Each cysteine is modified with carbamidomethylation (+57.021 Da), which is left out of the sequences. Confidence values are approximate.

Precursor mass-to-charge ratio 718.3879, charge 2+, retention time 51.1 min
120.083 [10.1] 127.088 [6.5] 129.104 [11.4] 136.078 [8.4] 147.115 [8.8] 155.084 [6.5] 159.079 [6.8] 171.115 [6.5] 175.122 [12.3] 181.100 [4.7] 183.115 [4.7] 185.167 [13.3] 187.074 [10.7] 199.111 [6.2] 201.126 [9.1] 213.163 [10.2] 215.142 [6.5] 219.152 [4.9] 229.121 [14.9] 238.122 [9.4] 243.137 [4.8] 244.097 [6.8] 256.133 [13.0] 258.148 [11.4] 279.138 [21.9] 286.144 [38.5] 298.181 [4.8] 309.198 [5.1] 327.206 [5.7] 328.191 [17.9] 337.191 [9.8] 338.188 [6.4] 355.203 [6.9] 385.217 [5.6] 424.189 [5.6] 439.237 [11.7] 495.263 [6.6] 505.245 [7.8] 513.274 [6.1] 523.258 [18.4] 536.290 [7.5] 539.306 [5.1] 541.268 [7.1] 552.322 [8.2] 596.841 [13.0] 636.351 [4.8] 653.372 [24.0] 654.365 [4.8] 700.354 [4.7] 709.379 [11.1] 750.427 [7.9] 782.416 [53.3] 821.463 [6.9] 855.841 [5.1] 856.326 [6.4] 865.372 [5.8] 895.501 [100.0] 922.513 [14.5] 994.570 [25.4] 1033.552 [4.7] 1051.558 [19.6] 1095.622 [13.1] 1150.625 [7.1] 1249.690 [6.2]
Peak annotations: 127.09 (internal GP-CO); 136.08 (imm(Y)); 155.08 (internal GP); 159.08 (a2); 171.12 (internal PT-CO); 175.12 (y1); 181.10 (internal PT-H2O); 183.12 (internal TV-H2O); 185.17 (internal VI-CO); 187.07 (b2); 199.11 (internal PT); 201.13 (internal TV); 213.16 (internal VI); 215.14 (internal TL); 238.12 (internal GPT-H2O); 243.14 (internal IE); 244.10 (b3); 256.13 (internal GPT); 298.18 (internal PTV); 338.19 (y2); 355.20 (internal GPTV); 424.19 (b5-H2O); 439.24 (y3); 513.27 (a6); 523.26 (b6-H2O); 539.31 (y9-H2O(2+)); 541.27 (b6); 552.32 (y4); 596.84 (y10(2+)); 636.35 (b7-H2O); 653.37 (y5); 709.38 (parent-H2O(2+)); 782.42 (y6); 895.50 (y7); 994.57 (y8); 1095.62 (y9); 1249.69 (y11)
Leading candidate: GEGPTVIETLTYR [0.99]
Modifications: none
Monoisotopic mass: 1434.7355 Da
Mass error: +17.9 ppm
Protein: Pyruvate dehydrogenase E1 component subunit alpha (pdhA, A0A1D2LH44)
Protein positions: 258-270
Precursor neutral mass: 1434.761 Da
Specificity: one end was not made by the enzyme
Order not fixed by the main ion series: G1-E2

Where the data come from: Digest: trypsin. MS instrument: Q Exactive HF-X | fragmentation: HCD.